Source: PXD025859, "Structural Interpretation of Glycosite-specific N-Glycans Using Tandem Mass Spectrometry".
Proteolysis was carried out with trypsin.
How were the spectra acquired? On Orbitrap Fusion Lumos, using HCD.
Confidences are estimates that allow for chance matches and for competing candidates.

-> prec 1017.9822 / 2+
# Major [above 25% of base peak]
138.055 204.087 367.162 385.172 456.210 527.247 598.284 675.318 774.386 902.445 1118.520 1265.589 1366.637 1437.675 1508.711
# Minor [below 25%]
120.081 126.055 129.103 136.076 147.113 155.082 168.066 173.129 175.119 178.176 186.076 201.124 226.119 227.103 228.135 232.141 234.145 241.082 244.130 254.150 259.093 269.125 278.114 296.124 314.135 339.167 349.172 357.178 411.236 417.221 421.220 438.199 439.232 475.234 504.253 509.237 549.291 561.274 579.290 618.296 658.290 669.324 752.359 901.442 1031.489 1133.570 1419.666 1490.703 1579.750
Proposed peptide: (-17.03)-QTTAAAAATFSEQVGGGSGGAGR (confident)
Molecular formula: C83H131N27O33
Monoisotopic mass: 2033.9403 Da
Bonds covered: 18 of 22
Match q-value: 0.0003
Measured neutral mass: 2033.950 Da
Residues the ladder does not order: Q1-T3, G19-A21
Annotated peaks: 120.08 imm. F, 175.12 y1, 226.12 internal-TAA-H2O, 228.14 internal-QV, 232.14 y2, 244.13 internal-TAA, 296.12 b3-H2O, 314.14 b3, 357.18 a4, 367.16 b4-H2O, 385.17 b4, 417.22 y5, 438.20 b5-H2O, 456.21 b5, 504.25 y6, 509.24 b6-H2O, 527.25 b6, 561.27 y7, 598.28 b7, 618.30 y8, 658.29 y9-NH3, 669.32 b8, 675.32 y9, 752.36 b9-H2O, 774.39 y10, 902.45 y11, 1031.49 y12, 1118.52 y13, 1265.59 y14, 1366.64 y15, 1419.67 y16-H2O, 1437.68 y16, 1490.70 y17-H2O, 1508.71 y17, 1579.75 y18